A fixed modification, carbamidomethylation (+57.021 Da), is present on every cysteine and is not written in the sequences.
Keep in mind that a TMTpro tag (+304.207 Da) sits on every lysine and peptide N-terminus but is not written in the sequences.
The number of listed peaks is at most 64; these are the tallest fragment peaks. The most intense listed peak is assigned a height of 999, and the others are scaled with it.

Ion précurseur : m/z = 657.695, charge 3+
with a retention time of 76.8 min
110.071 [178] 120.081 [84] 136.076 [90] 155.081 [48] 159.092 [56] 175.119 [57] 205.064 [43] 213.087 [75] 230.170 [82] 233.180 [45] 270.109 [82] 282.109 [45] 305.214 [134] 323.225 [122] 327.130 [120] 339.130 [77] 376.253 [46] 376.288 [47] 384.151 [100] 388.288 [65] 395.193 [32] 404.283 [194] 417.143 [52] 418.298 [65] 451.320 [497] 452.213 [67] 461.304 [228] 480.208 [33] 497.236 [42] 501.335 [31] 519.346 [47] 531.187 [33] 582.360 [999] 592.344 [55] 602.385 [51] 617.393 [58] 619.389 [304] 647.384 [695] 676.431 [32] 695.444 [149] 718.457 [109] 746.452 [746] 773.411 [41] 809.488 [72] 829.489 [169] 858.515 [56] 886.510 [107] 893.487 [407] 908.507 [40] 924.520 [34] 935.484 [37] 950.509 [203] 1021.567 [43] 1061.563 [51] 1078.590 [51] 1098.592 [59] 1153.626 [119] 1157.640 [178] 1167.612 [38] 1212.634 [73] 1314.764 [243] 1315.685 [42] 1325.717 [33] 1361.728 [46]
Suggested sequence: VGWVM[+15.9949]GPDNIMK
Confidence in the match: 99%
Elemental formula: C76[13C]14H145N17[15N]4O23S2
Explained intensity: 72%
Cleavages seen: 11 of 11
Protein: Kynurenine--oxoglutarate transaminase 1 (Kyat1, Q08415)
Location: 256-267
Organism: Rattus norvegicus
Observed mass: 1970.063 Da
Stretches of unproven order: none
Matched peaks: 155.08 is internal-GP, 159.09 is W immonium, 205.06 is internal-M[+15.9949]G, 213.09 is internal-PD, 270.11 is internal-GPD, 305.21 is tag ion, 327.13 is internal-PDN, 376.29 is a1, 384.15 is internal-GPDN, 404.28 is b1, 417.14 is internal-M[+15.9949]GPD, 451.32 is y1, 461.30 is b2, 582.36 is y2, 619.39 is a3, 647.38 is b3, 695.44 is y3, 718.46 is a4, 746.45 is b4, 809.49 is y4, 829.49 is b5-CH4SO, 886.51 is b6-CH4SO, 893.49 is b5, 924.52 is y5, 950.51 is b6, 1021.57 is y6, 1061.56 is y7-NH3, 1078.59 is y7, 1098.59 is b8-CH4SO, 1212.63 is b9-CH4SO, 1325.72 is b10-CH4SO

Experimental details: Sampled organism(s): Rattus norvegicus. Proteolytic enzyme: trypsin. The measurements were made on Q Exactive HF.